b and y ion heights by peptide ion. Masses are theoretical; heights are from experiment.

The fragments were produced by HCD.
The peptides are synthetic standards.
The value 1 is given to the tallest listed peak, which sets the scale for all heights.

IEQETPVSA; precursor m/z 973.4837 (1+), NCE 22
177.087 = 0.01 y2
243.134 = 0.01 b2
276.155 = 0.01 y3
371.193 = 0.06 b3
373.208 = 1.00 y4
474.256 = 0.25 y5
500.235 = 0.09 b4
601.283 = 0.85 b5
603.298 = 0.06 y6
698.336 = 0.06 b6
731.357 = 0.11 y7
797.404 = 0.42 b7
860.400 = 0.01 y8
884.436 = 0.27 b8

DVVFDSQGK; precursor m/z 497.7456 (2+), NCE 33
147.113 = 0.14 y1
204.134 = 0.12 y2
215.103 = 1.00 b2
314.171 = 0.16 b3
332.193 = 0.07 y3
390.698 = 0.06 y7^2+
419.225 = 0.34 y4
440.232 = 0.01 y8^2+
461.239 = 0.01 b4
534.252 = 0.52 y5
663.298 = 0.04 b6
681.320 = 0.94 y6
780.389 = 0.72 y7

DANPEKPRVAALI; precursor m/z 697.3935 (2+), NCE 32
132.102 = 0.13 y1
187.071 = 0.36 b2
245.186 = 0.24 y2
301.114 = 0.23 b3
316.223 = 0.02 y3
398.167 = 0.05 b4
434.292 = 0.05 y8^2+
454.733 = 0.02 b8^2+
498.814 = 0.01 y9^2+
504.267 = 0.01 b9^2+
527.210 = 0.04 b5
539.786 = 0.07 b10^2+
547.340 = 1.00 y10^2+
575.304 = 0.18 b11^2+
604.362 = 0.28 y11^2+
631.846 = 0.17 b12^2+
639.880 = 0.15 y12^2+
642.430 = 0.04 y6
739.482 = 0.90 y7
867.577 = 0.31 y8
908.458 = 0.01 b8
996.620 = 0.14 y9
1078.564 = 0.02 b10
1093.673 = 0.68 y10
1149.601 = 0.06 b11
1207.716 = 0.02 y11
1262.685 = 0.02 b12

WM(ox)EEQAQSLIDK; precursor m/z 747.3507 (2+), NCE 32
147.113 = 0.28 y1
262.140 = 0.86 y2
334.122 = 0.49 b2
375.224 = 0.46 y3
463.165 = 0.16 b3
488.308 = 0.20 y4
575.340 = 0.51 y5
592.207 = 0.11 b4
654.311 = 0.09 y11^2+
703.398 = 0.28 y6
720.266 = 0.04 b5
774.436 = 0.56 y7
791.303 = 0.07 b6
902.494 = 0.35 y8
919.361 = 0.02 b7
1031.537 = 0.43 y9
1160.579 = 1.00 y10
1307.615 = 0.23 y11

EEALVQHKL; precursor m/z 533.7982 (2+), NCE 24
132.102 = 0.03 y1
259.092 = 0.52 b2
260.197 = 0.34 y2
312.695 = 0.04 y5^2+
330.130 = 0.41 b3
369.237 = 0.10 y6^2+
397.256 = 0.30 y3
404.756 = 0.72 y7^2+
443.214 = 0.24 b4
468.251 = 0.33 b8^2+
469.277 = 0.25 y8^2+
542.282 = 0.17 b5
624.383 = 1.00 y5
670.341 = 0.05 b6
737.467 = 0.46 y6
807.400 = 0.16 b7
808.504 = 0.88 y7
935.495 = 0.07 b8
937.547 = 0.03 y8